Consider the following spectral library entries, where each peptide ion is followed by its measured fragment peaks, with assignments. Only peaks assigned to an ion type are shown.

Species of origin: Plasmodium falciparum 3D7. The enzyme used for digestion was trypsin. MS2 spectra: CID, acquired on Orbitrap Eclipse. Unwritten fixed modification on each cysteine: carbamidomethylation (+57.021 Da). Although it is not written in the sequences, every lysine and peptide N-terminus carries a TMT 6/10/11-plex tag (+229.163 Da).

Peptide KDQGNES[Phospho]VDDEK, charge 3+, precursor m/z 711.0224
230.170/10.0 = cleaved tag;
351.731/100.0 = b2^2;
376.276/21.3 = y1;
415.761/10.9 = b3^2;
444.272/4.8 = b4^2;
487.306/8.8 = y2-H2O;
501.293/26.7 = b5^2;
505.319/74.0 = y2;
556.809/4.6 = b6-H2O^2;
565.815/55.3 = b6^2;
600.325/49.5 = b7-H3PO4^2;
620.346/53.1 = y3;
649.859/39.4 = b8-H3PO4^2;
702.456/13.0 = b2;
707.373/35.9 = b9-H3PO4^2;
735.373/35.8 = y4;
756.368/29.5 = b9^2;
764.887/76.8 = b10-H3PO4^2;
813.875/21.0 = b10^2;
829.409/18.8 = b11-H3PO4^2;
834.441/22.9 = y5;
878.394/4.3 = b11^2;
903.463/29.1 = y6-H3PO4;
1001.440/5.4 = y6;
1032.505/7.3 = y7-H3PO4;
1203.572/4.7 = y9-H3PO4;
1331.629/11.7 = y10-H3PO4;
1412.580/9.3 = y10-NH3
Match confidence: high

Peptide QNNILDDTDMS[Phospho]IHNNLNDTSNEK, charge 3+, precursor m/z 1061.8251
699.399/20.8 = b4;
706.394/24.0 = y4;
757.875/51.0 = y11^2;
758.376/54.8 = y11^2 13C;
807.443/100.0 = y5;
812.485/25.6 = b5;
814.416/17.9 = y12^2;
854.913/26.3 = b13-H3PO4^2;
911.935/16.4 = b14-H3PO4^2;
912.438/24.4 = b14-H3PO4^2 13C;
914.448/72.1 = y14-H3PO4^2;
922.468/33.5 = y6;
927.510/69.2 = b6;
968.955/20.6 = b15-H3PO4^2;
969.458/31.1 = b15-H3PO4^2 13C;
1036.512/30.4 = y7;
1042.537/55.1 = b7;
1079.999/20.2 = y17-H3PO4^2;
1080.498/31.8 = y17-H3PO4^2 13C;
1128.983/16.1 = y17^2;
1140.033/28.0 = b18-H3PO4^2;
1140.534/58.8 = b18-H3PO4^2 13C;
1149.596/29.6 = y8;
1189.026/16.0 = b18^2;
1258.613/83.0 = b9;
1263.638/40.0 = y9;
1360.665/17.5 = y10-NH3;
1377.682/48.5 = y10;
1389.657/26.8 = b10;
1458.677/23.1 = b11-H3PO4;
1514.732/16.1 = y11;
1571.761/51.2 = b12-H3PO4
Match confidence: high

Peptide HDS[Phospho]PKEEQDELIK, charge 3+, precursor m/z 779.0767
230.170/4.9 = cleaved tag;
367.229/6.4 = b1;
376.276/12.9 = y1;
482.256/40.1 = b2;
489.360/9.3 = y2;
551.278/53.5 = b3-H3PO4;
567.820/4.9 = b6-H3PO4^2;
602.445/8.8 = y3;
616.808/5.7 = b6^2;
632.341/7.9 = b7-H3PO4^2;
681.329/4.8 = b7^2;
696.371/5.7 = b8-H3PO4^2;
696.872/5.9 = b8-H3PO4^2 13C;
713.477/8.6 = y4-H2O;
731.488/27.0 = y4;
753.884/13.7 = b9-H3PO4^2;
754.386/16.9 = b9-H3PO4^2 13C;
802.873/9.0 = b9^2;
818.406/4.7 = b10-H3PO4^2;
818.908/8.4 = b10-H3PO4^2 13C;
843.989/61.0 = y10^2;
844.490/100.0 = y10^2 13C;
846.515/4.8 = y5;
874.946/4.8 = b11-H3PO4^2;
875.449/8.9 = b11-H3PO4^2 13C;
878.500/19.0 = y11-H3PO4^2;
879.001/31.1 = y11-H3PO4^2 13C;
918.484/5.3 = y11-H2O^2;
918.984/6.9 = y11-H2O^2 13C;
927.494/11.6 = y11^2;
927.992/18.9 = y11^2 13C;
931.490/6.7 = b12-H3PO4^2;
931.991/10.3 = b12-H3PO4^2 13C;
936.013/9.5 = y12-H3PO4^2;
936.515/19.0 = y12-H3PO4^2 13C;
974.574/6.6 = y6;
1103.617/7.4 = y7
Match confidence: high